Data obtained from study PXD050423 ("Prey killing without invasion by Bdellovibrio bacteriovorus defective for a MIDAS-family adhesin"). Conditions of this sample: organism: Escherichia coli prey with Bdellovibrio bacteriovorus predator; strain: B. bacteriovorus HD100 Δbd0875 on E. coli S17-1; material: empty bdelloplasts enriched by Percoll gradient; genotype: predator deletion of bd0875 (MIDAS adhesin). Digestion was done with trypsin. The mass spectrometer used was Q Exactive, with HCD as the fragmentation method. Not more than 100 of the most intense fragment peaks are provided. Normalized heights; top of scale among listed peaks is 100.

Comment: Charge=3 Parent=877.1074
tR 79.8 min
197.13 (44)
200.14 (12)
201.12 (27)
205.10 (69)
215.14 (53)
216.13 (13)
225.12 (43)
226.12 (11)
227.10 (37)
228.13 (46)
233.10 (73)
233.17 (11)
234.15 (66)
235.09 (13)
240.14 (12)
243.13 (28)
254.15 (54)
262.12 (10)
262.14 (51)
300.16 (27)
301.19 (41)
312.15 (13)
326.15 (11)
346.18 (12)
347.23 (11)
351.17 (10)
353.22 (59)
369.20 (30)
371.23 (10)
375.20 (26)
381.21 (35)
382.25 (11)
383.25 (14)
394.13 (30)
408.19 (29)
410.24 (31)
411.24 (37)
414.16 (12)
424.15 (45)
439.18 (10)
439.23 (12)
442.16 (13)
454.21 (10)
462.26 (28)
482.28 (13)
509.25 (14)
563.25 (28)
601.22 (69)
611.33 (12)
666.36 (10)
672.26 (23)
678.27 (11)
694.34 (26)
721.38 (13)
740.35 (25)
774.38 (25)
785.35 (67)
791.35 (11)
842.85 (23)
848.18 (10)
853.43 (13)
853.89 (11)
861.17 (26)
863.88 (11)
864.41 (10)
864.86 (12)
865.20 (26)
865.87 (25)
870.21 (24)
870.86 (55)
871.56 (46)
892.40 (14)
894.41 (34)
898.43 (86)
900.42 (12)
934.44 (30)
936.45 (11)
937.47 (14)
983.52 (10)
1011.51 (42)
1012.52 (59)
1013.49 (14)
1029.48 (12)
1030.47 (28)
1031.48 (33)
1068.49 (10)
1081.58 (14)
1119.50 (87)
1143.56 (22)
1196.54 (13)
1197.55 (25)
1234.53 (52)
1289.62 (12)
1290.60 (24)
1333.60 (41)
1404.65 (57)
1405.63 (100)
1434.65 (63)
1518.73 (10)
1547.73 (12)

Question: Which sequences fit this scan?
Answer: {"ELGVINIGGAGTITVDGQC(cam)YEIGHR": "confident"}

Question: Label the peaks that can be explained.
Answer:
- y9, 1119.50
- y12, 1434.65
- a2, 215.14
- y10, 1234.53
- b2-18, 225.12
- y11, 1333.60
- b4-18, 381.21
- y7, 934.44
- y3, 369.20
- b2, 243.13
- b3, 300.16
- y6, 774.38
- y4, 482.28
- y13, 1547.73
- y5, 611.33

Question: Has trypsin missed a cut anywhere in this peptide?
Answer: Missed cleavages: none.

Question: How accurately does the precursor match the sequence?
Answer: Against the calculated m/z of 877.1061, the error is +1.4 ppm.

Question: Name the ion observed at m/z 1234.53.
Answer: m/z 1234.53 is labelled y10, which refers to the last 10 residues (DGQCYEIGHR), charge 1+.

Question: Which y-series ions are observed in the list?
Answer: y3, y4, y5, y6, y7, y9, y10, y11, y12 and y13.